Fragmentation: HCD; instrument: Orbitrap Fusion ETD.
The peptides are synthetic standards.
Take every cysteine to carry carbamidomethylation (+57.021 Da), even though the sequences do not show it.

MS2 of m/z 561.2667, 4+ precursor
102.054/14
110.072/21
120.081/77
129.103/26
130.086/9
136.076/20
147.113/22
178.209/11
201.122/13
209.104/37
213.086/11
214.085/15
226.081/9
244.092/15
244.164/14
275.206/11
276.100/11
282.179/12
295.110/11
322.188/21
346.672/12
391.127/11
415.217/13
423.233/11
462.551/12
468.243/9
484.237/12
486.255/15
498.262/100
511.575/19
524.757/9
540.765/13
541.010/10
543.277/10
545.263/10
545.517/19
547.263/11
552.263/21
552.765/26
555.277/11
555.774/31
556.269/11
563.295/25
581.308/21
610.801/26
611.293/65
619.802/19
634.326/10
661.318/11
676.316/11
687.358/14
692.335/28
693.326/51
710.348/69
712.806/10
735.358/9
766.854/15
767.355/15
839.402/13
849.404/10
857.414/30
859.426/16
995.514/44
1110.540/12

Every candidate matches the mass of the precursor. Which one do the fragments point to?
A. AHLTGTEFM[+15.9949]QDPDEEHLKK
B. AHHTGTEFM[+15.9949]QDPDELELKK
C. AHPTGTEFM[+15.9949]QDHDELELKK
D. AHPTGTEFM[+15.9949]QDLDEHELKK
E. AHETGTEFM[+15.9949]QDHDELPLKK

Candidate A: AHLTGTEFM[+15.9949]QDPDEEHLKK. Compare the matched b and y ions: 17 for A, 4 for B, 4 for C, 4 for D and 3 for E.

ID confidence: 0.99
Peak annotations: [(498.262, "y8^2+"), (120.081, "Imm-F"), (710.348, "b7"), (611.293, "y10-NH3^2+"), (693.326, "y11^2+"), (995.514, "y8"), (209.104, "b2"), (555.774, "y9^2+"), (857.414, "b8"), (692.335, "b7-H2O"), (610.801, "y10-H2O^2+"), (129.103, "y1-H2O"), (563.295, "b6-H2O"), (147.113, "y1"), (110.072, "Imm-H"), (581.308, "b6"), (322.188, "b3"), (511.575, "y12^3+"), (619.802, "y10^2+"), (545.517, "prec-CH4SO^4+ isotope"), (767.355, "y12^2+ isotope"), (244.092, "internal QD"), (766.854, "y12^2+"), (102.054, "Imm-E"), (839.402, "b8-H2O"), (346.672, "b7-H2O^2+"), (462.551, "y11^3+"), (1110.540, "y9"), (423.233, "b4"), (275.206, "y2"), (556.269, "y9^2+ isotope"), (547.263, "y9-NH3^2+"), (276.100, "internal M[+15.9949]Q"), (213.086, "internal DP"), (661.318, "y11-CH4SO^2+"), (295.110, "internal FM[+15.9949]"), (391.127, "internal M[+15.9949]QD"), (545.263, "prec-CH4SO^4+"), (130.086, "y1-NH3")]